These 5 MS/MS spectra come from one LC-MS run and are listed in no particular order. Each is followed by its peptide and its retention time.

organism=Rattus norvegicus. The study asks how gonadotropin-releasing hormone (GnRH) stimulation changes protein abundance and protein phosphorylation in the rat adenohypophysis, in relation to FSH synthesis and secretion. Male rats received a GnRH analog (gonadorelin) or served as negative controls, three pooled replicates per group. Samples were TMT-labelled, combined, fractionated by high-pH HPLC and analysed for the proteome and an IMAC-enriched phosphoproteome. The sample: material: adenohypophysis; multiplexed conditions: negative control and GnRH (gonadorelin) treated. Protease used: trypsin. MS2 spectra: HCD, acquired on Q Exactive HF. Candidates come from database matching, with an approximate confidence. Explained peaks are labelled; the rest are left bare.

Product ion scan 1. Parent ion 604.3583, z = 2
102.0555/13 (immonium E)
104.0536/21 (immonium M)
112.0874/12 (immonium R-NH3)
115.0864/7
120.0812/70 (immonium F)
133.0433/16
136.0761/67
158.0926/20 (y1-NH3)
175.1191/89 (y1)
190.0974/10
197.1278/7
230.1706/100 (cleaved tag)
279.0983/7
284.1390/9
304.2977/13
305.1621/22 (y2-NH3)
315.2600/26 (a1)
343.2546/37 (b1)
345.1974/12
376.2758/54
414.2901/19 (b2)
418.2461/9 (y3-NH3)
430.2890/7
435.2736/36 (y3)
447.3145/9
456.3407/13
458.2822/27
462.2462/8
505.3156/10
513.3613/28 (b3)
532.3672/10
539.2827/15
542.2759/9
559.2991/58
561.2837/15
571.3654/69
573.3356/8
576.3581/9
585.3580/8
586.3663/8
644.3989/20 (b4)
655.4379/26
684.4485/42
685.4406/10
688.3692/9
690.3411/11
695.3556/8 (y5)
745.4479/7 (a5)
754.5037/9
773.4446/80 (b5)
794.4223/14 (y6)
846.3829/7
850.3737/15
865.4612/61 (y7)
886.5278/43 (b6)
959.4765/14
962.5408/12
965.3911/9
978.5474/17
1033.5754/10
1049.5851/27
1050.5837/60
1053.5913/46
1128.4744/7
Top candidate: [TMT6plex]-IAVMELFR 99%
RT (min): 50.6

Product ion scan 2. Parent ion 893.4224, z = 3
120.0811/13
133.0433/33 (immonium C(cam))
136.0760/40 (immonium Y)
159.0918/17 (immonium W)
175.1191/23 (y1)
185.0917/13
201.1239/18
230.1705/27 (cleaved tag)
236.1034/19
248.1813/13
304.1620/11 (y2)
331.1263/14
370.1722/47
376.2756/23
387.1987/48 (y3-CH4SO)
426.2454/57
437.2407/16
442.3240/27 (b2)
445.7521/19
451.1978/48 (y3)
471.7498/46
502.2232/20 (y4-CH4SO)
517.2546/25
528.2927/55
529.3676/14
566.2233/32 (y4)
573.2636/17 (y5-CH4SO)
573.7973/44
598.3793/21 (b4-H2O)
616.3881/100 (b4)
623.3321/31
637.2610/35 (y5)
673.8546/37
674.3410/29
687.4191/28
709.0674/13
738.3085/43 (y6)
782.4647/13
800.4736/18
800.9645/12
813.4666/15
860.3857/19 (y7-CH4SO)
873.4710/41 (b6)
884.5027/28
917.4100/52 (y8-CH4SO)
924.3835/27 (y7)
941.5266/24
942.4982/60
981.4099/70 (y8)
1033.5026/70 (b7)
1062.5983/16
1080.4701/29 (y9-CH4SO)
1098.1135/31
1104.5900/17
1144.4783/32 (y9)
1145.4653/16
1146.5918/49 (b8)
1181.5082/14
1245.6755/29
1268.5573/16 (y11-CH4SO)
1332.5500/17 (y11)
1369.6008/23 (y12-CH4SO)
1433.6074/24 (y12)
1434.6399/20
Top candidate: [TMT6plex]-LVSSPC[Carbamidomethyl]C[Carbamidomethyl]IVTSTYGWTAN[Deamidated]M[Oxidation]ER 99%
RT (min): 47.3

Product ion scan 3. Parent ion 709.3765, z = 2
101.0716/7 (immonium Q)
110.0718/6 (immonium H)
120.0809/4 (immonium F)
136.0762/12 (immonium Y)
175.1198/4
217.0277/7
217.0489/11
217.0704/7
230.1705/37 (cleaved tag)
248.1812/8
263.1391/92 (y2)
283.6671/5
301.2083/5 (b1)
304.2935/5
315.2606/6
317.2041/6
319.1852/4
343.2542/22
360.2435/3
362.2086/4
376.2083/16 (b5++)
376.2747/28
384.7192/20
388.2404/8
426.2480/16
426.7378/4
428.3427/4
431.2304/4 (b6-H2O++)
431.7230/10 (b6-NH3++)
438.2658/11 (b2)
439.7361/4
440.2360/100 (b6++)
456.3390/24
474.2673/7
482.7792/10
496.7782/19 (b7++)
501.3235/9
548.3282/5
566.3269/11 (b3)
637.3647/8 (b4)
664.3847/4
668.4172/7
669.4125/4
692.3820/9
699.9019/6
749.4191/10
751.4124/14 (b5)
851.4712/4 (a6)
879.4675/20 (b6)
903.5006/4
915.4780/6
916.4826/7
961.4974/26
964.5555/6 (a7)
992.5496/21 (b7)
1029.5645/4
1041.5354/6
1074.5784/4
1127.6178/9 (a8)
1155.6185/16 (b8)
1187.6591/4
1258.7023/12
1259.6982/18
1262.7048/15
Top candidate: [TMT6plex]-AHQANQLYPF 99%
RT (min): 37.0

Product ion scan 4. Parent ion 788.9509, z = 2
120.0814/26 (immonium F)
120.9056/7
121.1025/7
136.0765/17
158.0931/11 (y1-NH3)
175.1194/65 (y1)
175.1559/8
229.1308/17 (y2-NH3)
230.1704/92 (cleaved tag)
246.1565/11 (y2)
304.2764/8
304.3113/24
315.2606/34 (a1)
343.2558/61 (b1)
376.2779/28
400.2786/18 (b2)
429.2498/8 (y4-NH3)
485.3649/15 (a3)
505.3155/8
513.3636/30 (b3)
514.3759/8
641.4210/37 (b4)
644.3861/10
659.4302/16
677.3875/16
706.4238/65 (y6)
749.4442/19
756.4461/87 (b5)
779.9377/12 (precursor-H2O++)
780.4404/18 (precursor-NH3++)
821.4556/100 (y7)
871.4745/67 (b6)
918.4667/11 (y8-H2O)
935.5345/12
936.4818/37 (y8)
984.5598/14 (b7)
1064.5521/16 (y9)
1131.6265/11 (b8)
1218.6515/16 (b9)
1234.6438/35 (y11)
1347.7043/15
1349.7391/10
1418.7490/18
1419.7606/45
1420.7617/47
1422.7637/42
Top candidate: [TMT6plex]-LGLQN[Deamidated]DLFSLAR 99%
RT (min): 49.9

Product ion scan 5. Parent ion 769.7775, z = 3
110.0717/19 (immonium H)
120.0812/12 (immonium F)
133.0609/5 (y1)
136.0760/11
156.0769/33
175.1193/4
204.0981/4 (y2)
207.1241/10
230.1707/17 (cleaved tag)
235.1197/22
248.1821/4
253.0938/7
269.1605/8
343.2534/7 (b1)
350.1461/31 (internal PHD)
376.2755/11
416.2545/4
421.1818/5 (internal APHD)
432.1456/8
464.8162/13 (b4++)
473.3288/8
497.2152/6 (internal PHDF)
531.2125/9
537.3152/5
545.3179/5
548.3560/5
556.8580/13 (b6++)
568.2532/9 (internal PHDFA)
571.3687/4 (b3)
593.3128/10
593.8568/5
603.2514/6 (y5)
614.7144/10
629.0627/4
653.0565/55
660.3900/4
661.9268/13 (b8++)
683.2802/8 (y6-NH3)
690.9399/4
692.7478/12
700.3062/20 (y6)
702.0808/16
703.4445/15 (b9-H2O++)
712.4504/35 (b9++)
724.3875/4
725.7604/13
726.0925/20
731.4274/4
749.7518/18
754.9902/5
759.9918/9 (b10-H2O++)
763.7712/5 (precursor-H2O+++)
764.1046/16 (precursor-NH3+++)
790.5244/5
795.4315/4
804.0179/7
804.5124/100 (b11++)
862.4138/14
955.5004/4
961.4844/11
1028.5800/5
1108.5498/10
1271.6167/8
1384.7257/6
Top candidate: [TMT6plex]-LVEK[TMT6plex]PSPLTLAPHDFAN 99%
RT (min): 45.7